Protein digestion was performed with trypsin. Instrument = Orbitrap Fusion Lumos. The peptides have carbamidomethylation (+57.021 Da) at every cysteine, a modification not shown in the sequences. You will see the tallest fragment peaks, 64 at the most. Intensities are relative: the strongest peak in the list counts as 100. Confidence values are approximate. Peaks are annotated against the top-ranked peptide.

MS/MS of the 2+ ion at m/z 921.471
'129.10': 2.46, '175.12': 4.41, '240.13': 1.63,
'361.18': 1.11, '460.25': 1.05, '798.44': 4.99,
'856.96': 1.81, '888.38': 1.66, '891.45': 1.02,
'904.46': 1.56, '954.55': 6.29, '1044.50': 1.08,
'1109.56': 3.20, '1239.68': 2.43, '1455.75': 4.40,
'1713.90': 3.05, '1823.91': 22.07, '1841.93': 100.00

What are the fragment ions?
y1 175.12; y3 361.18; y4 460.25; y7 798.44; y8 954.55; y11 1239.68; y13 1455.75; y15++ 856.96; b8 888.38; b9 1044.50; y10-NH3 1109.56; b2-H2O 240.13; precursor 1841.93

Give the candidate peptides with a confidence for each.
* EKESELGDRPLQVGER	99%

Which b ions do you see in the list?
b8 and b9.

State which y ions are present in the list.
y1, y3, y4, y7, y8, y11, y13 and y15.